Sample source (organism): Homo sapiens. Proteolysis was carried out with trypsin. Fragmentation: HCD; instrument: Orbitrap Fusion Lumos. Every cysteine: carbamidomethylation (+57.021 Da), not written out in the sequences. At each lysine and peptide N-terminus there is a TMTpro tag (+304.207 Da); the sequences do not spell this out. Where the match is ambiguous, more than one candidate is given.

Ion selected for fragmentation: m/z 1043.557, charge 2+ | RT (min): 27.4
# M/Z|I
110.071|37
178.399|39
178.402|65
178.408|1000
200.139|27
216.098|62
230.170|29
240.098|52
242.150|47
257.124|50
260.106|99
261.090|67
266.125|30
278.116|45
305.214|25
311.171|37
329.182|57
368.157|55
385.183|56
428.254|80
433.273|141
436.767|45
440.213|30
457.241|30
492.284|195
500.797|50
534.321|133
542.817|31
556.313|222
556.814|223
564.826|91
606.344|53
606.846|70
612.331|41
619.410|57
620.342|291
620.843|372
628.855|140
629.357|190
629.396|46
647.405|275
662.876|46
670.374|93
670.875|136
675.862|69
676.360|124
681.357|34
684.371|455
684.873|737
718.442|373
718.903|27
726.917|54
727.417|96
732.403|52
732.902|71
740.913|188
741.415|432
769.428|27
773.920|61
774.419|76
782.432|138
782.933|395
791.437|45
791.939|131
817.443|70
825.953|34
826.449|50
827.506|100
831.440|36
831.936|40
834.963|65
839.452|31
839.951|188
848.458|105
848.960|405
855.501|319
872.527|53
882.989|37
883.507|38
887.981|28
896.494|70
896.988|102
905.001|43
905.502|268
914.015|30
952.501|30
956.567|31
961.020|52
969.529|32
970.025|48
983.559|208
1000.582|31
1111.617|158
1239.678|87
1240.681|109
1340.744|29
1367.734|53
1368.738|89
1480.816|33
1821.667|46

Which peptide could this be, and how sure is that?
QTIAHQQQQLTNLQM 99%

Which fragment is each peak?
imm(H) at 110.071 | y2-18 at 260.106 | y2-17 at 261.090 | y2 at 278.116 | tag ion at 305.214 | LTN-18 internal at 311.171 | LTN internal at 329.182 | QQQ internal at 385.183 | b1 at 433.273 | QLTN internal at 457.241 | b2 at 534.321 | b7^2+ at 556.313 | b7^2+ M+1 at 556.814 | a3 at 619.410 | b8^2+ at 620.342 | b8^2+ M+1 at 620.843 | b3-18 at 629.396 | b3 at 647.405 | b9-17^2+ at 675.862 | b9^2+ at 684.371 | b9^2+ M+1 at 684.873 | b4 at 718.442 | b10-17^2+ at 732.403 | b10-17^2+ M+1 at 732.902 | b10^2+ at 740.913 | b11-18^2+ at 782.432 | b11^2+ at 791.437 | a5 at 827.506 | b12-18^2+ at 839.452 | b12-17^2+ at 839.951 | b12^2+ at 848.458 | b5 at 855.501 | b13-17^2+ at 896.494 | b13-17^2+ M+1 at 896.988 | b13^2+ at 905.001 | b6 at 983.559 | b7 at 1111.617 | b8 at 1239.678 | b8 M+1 at 1240.681 | b9 at 1367.734 | b10 at 1480.816

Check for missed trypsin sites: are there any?
Zero missed sites.